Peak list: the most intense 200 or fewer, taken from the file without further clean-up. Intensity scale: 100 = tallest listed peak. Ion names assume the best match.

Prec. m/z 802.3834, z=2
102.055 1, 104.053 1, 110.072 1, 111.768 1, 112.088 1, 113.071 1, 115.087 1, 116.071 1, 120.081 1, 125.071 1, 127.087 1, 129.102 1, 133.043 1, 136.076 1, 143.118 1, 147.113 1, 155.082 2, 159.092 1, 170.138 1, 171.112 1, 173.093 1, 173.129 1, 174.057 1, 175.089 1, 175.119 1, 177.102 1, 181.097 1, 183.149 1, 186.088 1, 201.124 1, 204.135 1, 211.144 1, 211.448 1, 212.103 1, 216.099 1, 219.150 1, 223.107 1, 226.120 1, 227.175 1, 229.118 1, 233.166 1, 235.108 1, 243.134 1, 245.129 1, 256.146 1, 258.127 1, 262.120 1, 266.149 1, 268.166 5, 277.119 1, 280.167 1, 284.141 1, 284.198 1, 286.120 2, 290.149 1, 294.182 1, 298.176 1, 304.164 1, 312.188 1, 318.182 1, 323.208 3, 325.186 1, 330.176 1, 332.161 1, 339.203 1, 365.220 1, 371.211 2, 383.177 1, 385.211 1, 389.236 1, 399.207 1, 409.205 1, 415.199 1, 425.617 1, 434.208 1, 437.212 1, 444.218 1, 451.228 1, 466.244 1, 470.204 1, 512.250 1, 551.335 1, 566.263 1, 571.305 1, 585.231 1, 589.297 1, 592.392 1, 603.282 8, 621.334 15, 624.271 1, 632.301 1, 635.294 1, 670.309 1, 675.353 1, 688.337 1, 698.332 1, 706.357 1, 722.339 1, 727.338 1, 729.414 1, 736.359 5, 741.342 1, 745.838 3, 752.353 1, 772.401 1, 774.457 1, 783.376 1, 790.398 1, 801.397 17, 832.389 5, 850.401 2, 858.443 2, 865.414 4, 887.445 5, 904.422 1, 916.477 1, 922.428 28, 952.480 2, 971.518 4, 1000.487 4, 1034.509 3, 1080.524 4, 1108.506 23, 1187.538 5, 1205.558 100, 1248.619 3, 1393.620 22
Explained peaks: 102.055 [imm E], 104.053 [imm M], 112.088 [imm R-17], 120.081 [imm F], 127.087 [int PG-28], 143.118 [int GL-28], 155.082 [int PG], 159.092 [imm W], 171.112 [int GL], 175.119 [y_1], 183.149 [a_2], 211.144 [b_2], 256.146 [int PW-28], 268.166 [b_3], 277.119 [int FE], 284.141 [int PW], 286.120 [int PGM], 304.164 [y_2], 318.182 [int GLF], 371.211 [a_4], 383.177 [int PGMP], 399.207 [b_4], 434.208 [y_3-17], 451.228 [y_3], 470.204 [int PWGE], 585.231 [int PWGEN[Deamidated]], 603.282 [y_10^2+], 621.334 [y_5], 736.359 [y_6], 745.838 [y_13^2+], 904.422 [y_8-18], 922.428 [y_8], 1108.506 [y_9], 1187.538 [y_10-18], 1205.558 [y_10], 1393.620 [y_12]
ID: LPGMPWGEN[Deamidated]GLFER (confidence 0.99)
Theoretical neutral mass: 1602.7501 Da
Precursor mass error: +1.4 ppm
Share of listed intensity explained: 71%
Backbone bonds with an ion: 11 of 13
Protein match: Uncharacterized protein (PPAR00522_LOCUS7247, A0A7S0YDU0)
Position in protein: 93-106
Residues the ladder does not order: G7-E8, G10-L11

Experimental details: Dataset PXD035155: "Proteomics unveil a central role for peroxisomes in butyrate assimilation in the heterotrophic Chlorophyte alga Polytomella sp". Sample origin: Polytomella sp. SAG 198.80. Conditions of this sample: strain: SAG 198.80; material: cells; medium: HBP medium with butyrate (1 gC/L); time: exponential growth phase. Proteolysis: trypsin. Analysis was carried out on Q Exactive HF.